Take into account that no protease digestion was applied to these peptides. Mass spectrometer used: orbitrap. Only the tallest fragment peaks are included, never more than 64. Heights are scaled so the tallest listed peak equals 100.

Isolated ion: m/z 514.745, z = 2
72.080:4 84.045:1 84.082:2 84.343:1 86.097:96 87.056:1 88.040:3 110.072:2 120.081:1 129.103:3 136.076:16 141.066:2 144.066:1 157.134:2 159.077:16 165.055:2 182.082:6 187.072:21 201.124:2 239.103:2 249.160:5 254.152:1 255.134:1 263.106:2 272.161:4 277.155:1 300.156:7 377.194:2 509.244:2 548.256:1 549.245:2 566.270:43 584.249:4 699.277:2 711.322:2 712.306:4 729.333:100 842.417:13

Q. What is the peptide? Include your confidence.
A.
#1 DAIYGRNGY, probability 99%

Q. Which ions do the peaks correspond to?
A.
y1 +Y	182.08
y2 +G	239.10
y4 +RN	509.24
y5 +G	566.27
y6 +Y	729.33
y7 +I	842.42
b2 +DA	187.07
b3 +I	300.16
y5-NH3	549.25
y6-NH3	712.31
a1	88.04
a2	159.08
a3	272.16
int IY-CO	249.16
int IY	277.16
int YGR	377.19
L/I immonium	86.10
N immonium	87.06
Y immonium	136.08

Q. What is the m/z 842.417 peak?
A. m/z 842.417 is identified as y7, representing the last 7 residues (IYGRNGY), charge 1+.

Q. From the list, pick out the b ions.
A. b2 and b3.

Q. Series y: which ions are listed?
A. y1, y2, y4, y5, y6 and y7.

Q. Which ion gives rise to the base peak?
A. Peak m/z 729.333 -> y6: the last 6 residues (YGRNGY), charge 1+.